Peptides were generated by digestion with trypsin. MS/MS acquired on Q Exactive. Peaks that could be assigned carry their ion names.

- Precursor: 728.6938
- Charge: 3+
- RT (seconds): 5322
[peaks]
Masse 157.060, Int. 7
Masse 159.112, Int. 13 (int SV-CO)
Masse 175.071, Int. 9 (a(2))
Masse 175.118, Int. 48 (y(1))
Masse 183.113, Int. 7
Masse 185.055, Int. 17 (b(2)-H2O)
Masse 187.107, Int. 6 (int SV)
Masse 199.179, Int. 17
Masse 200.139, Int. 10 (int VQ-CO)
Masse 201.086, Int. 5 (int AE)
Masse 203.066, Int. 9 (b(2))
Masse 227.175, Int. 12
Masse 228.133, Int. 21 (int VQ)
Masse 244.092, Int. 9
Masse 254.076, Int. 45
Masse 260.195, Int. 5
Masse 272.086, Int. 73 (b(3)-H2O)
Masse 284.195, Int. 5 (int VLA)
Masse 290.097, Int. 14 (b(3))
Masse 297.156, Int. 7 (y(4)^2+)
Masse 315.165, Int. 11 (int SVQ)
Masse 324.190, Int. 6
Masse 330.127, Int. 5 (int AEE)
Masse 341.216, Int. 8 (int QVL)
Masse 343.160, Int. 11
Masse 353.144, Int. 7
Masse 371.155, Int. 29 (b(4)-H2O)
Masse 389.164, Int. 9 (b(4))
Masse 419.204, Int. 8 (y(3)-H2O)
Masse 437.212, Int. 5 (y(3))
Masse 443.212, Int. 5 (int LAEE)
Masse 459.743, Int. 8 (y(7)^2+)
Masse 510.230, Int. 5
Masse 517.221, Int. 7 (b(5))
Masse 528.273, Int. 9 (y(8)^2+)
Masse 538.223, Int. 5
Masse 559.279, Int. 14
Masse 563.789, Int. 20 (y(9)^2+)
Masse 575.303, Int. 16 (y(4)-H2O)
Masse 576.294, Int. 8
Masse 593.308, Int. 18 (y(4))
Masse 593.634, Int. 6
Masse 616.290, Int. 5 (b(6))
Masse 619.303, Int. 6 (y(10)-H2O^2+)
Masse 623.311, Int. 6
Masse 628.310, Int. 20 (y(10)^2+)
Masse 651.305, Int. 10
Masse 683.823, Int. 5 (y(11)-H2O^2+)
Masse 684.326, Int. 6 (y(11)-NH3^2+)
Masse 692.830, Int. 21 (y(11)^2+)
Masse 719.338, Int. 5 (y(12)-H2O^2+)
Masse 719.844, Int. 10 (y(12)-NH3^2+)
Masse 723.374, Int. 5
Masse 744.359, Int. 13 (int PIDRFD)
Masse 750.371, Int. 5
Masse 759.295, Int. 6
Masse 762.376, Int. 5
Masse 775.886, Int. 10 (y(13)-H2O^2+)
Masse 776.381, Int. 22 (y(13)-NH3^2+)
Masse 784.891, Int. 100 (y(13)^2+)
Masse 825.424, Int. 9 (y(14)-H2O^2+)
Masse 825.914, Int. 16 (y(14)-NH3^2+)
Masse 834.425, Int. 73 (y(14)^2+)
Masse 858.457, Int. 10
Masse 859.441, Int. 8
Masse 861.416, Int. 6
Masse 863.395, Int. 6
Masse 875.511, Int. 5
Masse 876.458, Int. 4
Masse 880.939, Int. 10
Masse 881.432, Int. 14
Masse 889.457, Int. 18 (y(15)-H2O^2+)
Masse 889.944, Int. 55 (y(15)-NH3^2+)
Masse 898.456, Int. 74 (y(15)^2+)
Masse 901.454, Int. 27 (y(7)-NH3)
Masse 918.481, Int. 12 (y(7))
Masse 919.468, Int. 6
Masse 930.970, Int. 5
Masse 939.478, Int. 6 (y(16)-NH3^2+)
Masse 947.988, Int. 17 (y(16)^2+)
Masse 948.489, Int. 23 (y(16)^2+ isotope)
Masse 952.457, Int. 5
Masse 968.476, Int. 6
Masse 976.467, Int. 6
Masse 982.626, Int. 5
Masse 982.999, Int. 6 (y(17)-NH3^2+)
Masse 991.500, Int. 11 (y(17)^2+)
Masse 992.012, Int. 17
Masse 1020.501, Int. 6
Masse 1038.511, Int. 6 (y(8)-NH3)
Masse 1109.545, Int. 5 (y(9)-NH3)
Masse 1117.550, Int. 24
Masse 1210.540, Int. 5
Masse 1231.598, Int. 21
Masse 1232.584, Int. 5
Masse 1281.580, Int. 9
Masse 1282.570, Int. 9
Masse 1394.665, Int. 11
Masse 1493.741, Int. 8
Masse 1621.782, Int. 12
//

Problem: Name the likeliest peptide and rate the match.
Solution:
#1 DSSVQVLAEEAHPIDRFDR - 99%

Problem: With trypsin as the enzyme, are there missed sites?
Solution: 1 (after R16).

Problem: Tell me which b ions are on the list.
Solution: b2, b3, b4, b5 and b6.

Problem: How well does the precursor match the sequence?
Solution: Calc. m/z 728.6942, error -0.5 ppm.